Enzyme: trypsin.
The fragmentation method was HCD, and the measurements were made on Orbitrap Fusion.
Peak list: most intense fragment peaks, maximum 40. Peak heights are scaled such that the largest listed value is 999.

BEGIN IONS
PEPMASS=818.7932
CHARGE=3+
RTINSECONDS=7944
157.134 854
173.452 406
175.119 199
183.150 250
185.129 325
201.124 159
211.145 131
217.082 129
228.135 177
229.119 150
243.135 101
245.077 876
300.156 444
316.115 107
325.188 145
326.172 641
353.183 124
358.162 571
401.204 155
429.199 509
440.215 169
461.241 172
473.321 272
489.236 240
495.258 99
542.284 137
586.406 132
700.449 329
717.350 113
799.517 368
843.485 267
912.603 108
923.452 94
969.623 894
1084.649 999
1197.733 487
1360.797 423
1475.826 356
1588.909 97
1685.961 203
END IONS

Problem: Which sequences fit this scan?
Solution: AIDEILNPLDYIDGLVNIGIKR
Probability correct: 0.99
Competing matches: none in contention

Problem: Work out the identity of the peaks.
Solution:
| m/z | ion |
|---|---|
| 1084.649 | y10 |
| 969.623 | y9 |
| 245.077 | int. DE |
| 157.134 | a2 |
| 326.172 | int. PLD |
| 358.162 | int. IDE |
| 429.199 | b4 |
| 1197.733 | y11 |
| 300.156 | b3 |
| 1360.797 | y12 |
| 799.517 | y7 |
| 1475.826 | y13 |
| 700.449 | y6 |
| 185.129 | b2 |
| 473.321 | y4 |
| 843.485 | y15 2+ |
| 183.150 | int. PL-CO |
| 489.236 | int. PLDY |
| 1685.961 | y15 |
| 175.119 | y1 |
| 228.135 | int. LN |
| 440.215 | int. NPLD |
| 201.124 | int. ID-CO |
| 401.204 | a4 |
| 229.119 | int. ID |
| 325.188 | int. LNP |
| 542.284 | b5 |
| 586.406 | y5 |
| 211.145 | int. PL |
| 217.082 | int. DE-CO |
| 717.350 | int. PLDYID |
| 912.603 | y8 |
| 243.135 | int. EI |
| 1588.909 | y14 |

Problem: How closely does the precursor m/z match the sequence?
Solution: Calculation gives m/z 818.7916, hence an error of +2.0 ppm.

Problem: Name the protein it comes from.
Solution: PF03932 family protein CutC (cutC, D5RD77), residues 122 to 143.